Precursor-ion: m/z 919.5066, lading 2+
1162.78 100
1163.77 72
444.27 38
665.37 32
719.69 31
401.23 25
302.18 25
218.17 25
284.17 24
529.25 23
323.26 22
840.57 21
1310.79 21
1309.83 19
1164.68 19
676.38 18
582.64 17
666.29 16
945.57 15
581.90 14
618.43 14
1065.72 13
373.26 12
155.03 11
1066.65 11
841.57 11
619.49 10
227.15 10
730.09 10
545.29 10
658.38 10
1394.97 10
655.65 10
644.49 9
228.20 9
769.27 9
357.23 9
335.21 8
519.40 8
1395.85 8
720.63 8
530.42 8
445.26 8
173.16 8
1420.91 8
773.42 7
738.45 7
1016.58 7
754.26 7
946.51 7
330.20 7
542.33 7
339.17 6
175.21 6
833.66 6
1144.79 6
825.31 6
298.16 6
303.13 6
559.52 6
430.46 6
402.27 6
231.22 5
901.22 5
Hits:
- ATEVQFPPKPVVTPEAK (0.99)
PTMs: none; Formula: C85H136N20O25; Calculated mass: 1836.9985 Da; Bonds covered: 11 of 16; Species: Homo sapiens; Precursor neutral mass: 1836.999 Da
Fragment assignments: 155.03 (b2-H2O); 173.16 (b2); 218.17 (y2); 284.17 (b3-H2O); 302.18 (b3); 330.20 (y3-NH3); 373.26 (a4); 401.23 (b4); 402.27 (b4 M+1); 444.27 (y4); 445.26 (y4 M+1); 529.25 (b5); 530.42 (b5 M+1); 545.29 (y5); 581.90 (y11 2+); 644.49 (y6); 655.65 (y12 2+); 658.38 (b6-H2O); 676.38 (b6); 719.69 (y13 2+); 769.27 (y14 2+); 773.42 (b7); 833.66 (y15 2+); 840.57 (y8); 841.57 (y8 M+1); 1065.72 (y10); 1066.65 (y10 M+1); 1144.79 (y11-H2O); 1162.78 (y11); 1163.77 (y11 M+1); 1309.83 (y12); 1420.91 (y13-NH3)

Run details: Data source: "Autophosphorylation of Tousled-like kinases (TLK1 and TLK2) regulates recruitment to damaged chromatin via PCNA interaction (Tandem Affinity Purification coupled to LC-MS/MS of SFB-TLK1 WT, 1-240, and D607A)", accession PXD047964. This one is from Homo sapiens. Sample conditions: strain: HEK293T; material: cells; treatment: tandem affinity purification with SFB-TLK1 bait; extract: streptavidin and S-protein affinity purified complexes. Protease: trypsin. The peptides were measured on Orbitrap Fusion Lumos. Fragment masses are of low resolution, good to about 0.5 m/z.